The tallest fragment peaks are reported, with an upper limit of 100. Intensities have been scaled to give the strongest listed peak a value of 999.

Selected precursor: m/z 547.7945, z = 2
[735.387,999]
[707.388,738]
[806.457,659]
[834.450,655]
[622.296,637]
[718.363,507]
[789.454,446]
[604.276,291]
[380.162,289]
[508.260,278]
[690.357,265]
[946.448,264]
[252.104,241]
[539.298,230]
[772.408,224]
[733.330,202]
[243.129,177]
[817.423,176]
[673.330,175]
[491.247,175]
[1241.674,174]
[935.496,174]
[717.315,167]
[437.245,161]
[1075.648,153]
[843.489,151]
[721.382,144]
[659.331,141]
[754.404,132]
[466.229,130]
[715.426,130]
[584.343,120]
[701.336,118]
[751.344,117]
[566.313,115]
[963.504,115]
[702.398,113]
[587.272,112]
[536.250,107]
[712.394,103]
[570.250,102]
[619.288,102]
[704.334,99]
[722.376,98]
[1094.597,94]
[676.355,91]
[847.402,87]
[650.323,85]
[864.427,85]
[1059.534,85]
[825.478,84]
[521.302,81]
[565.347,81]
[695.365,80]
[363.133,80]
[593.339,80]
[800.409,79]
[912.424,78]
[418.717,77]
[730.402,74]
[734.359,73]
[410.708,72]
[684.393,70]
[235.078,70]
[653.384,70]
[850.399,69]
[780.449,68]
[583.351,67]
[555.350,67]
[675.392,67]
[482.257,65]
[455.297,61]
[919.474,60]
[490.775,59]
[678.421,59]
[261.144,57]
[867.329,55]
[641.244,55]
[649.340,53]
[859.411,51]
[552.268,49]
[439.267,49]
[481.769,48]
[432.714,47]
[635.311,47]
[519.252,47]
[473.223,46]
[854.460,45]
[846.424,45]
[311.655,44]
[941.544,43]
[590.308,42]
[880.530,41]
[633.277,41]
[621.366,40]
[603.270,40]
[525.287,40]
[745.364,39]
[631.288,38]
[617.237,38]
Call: NHQKNLVEL
Conf.: 99%
Calculated mass: 1093.5880 Da | Bonds covered: 8 of 8 | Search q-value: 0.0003 | Neutral mass: 1093.574 Da
Interpreted peaks: [(735.387, "b6"), (707.388, "a6"), (806.457, "a7"), (834.450, "b7"), (622.296, "b5"), (718.363, "b6-17"), (604.276, "b5-18"), (380.162, "b3"), (508.260, "b4"), (946.448, "b8-17"), (252.104, "b2"), (539.298, "precursor-17(2+)"), (243.129, "y2-18"), (817.423, "b7-17"), (491.247, "b4-17"), (935.496, "a8"), (843.489, "y7"), (715.426, "y6"), (963.504, "b8"), (1094.597, "precursor"), (825.478, "y7-18"), (363.133, "b3-17"), (235.078, "b2-17"), (482.257, "b8(2+)"), (455.297, "y4-18"), (490.775, "y8(2+)"), (261.144, "y2"), (481.769, "y8-18(2+)"), (311.655, "b5(2+)")]

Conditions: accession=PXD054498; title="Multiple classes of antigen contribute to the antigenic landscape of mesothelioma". Sampled organism(s): Homo sapiens. Recorded for this sample: material: pleural effusion cells; clinical group: epithelioid malignant pleural mesothelioma; extract: HLA class I peptides (W6/32 immunoprecipitation). Data were acquired on peptides that had not been treated with a protease. The measurements were made on Bruker Daltonics timsTOF series.